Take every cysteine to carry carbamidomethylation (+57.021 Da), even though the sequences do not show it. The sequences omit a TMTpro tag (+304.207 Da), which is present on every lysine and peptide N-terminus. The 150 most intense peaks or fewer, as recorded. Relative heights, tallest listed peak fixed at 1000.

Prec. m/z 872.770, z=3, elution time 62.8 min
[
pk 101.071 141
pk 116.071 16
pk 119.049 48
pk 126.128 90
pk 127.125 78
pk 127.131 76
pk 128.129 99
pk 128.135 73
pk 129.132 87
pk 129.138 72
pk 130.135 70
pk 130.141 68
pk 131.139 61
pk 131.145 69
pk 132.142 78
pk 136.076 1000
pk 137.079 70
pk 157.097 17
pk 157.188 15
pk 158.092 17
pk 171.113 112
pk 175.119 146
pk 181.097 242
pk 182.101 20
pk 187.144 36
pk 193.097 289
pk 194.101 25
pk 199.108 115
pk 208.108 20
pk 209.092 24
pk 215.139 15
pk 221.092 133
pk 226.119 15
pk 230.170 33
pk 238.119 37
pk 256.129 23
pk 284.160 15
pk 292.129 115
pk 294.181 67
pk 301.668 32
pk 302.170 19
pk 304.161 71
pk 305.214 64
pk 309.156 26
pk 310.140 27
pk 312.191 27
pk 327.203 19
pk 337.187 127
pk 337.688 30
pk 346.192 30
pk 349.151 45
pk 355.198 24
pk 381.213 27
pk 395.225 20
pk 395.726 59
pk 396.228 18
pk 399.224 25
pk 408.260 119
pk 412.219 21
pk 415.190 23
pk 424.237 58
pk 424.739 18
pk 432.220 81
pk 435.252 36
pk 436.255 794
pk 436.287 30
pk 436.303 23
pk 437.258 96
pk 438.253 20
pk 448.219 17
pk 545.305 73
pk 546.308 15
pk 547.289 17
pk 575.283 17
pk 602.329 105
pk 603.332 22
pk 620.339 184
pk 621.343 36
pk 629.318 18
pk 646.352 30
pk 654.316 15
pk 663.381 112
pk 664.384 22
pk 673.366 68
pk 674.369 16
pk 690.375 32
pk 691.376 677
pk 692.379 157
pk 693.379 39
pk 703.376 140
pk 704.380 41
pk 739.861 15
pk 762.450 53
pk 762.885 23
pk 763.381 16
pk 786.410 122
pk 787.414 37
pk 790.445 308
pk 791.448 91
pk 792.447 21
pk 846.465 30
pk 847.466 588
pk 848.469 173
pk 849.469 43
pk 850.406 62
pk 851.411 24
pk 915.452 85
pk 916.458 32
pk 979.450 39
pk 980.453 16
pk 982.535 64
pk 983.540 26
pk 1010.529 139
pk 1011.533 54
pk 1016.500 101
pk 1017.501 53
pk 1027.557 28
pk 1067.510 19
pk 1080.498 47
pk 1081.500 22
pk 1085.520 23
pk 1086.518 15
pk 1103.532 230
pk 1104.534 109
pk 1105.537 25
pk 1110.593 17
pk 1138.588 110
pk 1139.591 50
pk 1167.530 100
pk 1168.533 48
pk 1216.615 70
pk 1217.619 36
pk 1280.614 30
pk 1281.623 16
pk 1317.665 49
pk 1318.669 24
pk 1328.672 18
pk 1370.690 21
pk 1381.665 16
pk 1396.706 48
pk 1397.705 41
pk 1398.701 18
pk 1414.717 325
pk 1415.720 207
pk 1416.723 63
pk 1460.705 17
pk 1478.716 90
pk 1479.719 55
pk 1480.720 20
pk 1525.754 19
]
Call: MPSAVGYQPTLSTEM(+15.99)GTLQER
Certainty: 99%
Competing matches: none
Modifications: oxidation on M15
Molecular formula: C105[13C]7H183N27[15N]2O38S2
Matched intensity: 90%
Backbone bonds with an ion: 19 of 20
Measured neutral mass: 2615.288 Da
Order not fixed by the main ion series: P2-S3
Annotation:
- 175.119: y1
- 304.161: y2
- 432.220: y3
- 545.305: y4
- 646.352: y5
- 703.376: y6
- 850.406: y7
- 979.450: y8
- 1080.498: y9
- 1167.530: y10
- 1280.614: y11
- 1381.665: y12
- 1478.716: y13
- 739.861: y13++
- 436.255: b1
- 620.339: b3
- 691.376: b4
- 790.445: b5
- 847.466: b6
- 1010.529: b7
- 1138.588: b8
- 158.092: y1-NH3
- 415.190: y3-NH3
- 786.410: y7-CH4SO
- 915.452: y8-CH4SO
- 1016.500: y9-CH4SO
- 1103.532: y10-CH4SO
- 1216.615: y11-CH4SO
- 1317.665: y12-CH4SO
- 1414.717: y13-CH4SO
- 1460.705: y13-H2O
- 602.329: b3-H2O
- 673.366: b4-H2O
- 408.260: a1
- 663.381: a4
- 762.450: a5
- 982.535: a7
- 1110.593: a8
- 157.097: internal-VG
- 171.113: internal-AV
- 181.097: internal-PT-H2O
- 187.144: internal-TL-CO
- 193.097: internal-GY-CO
- 199.108: internal-PT
- 215.139: internal-TL
- 221.092: internal-GY
- 226.119: internal-QP
- 238.119: internal-PSA-H2O
- 256.129: internal-PSA
- 284.160: internal-TLS-H2O
- 292.129: internal-YQ
- 294.181: internal-PTL-H2O
- 302.170: internal-TLS
- 312.191: internal-PTL
- 349.151: internal-GYQ
- 355.198: internal-PSAV
- 399.224: internal-PTLS
- 412.219: internal-PSAVG
- 448.219: internal-VGYQ
- 575.283: internal-PSAVGY
- 629.318: internal-PTLSTE
- 101.071: immonium Q
- 136.076: immonium Y
- 305.214: whole tag
- 126.128: reporter ion
- 127.125: reporter ion
- 127.131: reporter ion
- 128.129: reporter ion
- 128.135: reporter ion
- 129.132: reporter ion
- 129.138: reporter ion
- 130.135: reporter ion
- 130.141: reporter ion
- 131.139: reporter ion
- 131.145: reporter ion
- 132.142: reporter ion
- 137.079: immonium Y iso1
- 182.101: internal-PT-H2O iso1
- 194.101: internal-GY-CO iso1
- 437.258: b1 iso1
- 546.308: y4 iso1
- 603.332: b3-H2O iso1
- 621.343: b3 iso1
- 664.384: a4 iso1
- 674.369: b4-H2O iso1
- 692.379: b4 iso1
- 693.379: b4 iso2
- 704.380: y6 iso1
- 787.414: y7-CH4SO iso1
- 791.448: b5 iso1
- 792.447: b5 iso2
- 848.469: b6 iso1
- 849.469: b6 iso2
- 851.411: y7 iso1
- 916.458: y8-CH4SO iso1
- 980.453: y8 iso1
- 983.540: a7 iso1
- 1011.533: b7 iso1
- 1017.501: y9-CH4SO iso1
- 1081.500: y9 iso1
- 1104.534: y10-CH4SO iso1
- 1105.537: y10-CH4SO iso2
- 1139.591: b8 iso1
- 1168.533: y10 iso1
- 1217.619: y11-CH4SO iso1
- 1281.623: y11 iso1
- 1318.669: y12-CH4SO iso1
- 1415.720: y13-CH4SO iso1
- 1416.723: y13-CH4SO iso2
- 1479.719: y13 iso1
- 1480.720: y13 iso2

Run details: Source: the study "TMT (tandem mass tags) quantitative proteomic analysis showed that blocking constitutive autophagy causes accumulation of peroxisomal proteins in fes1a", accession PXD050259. The sample material stems from Arabidopsis thaliana. The sample: material: seedlings; medium: MS solid medium. The protease here was trypsin. Instrument used: Q Exactive HF. Fragmentation used: HCD.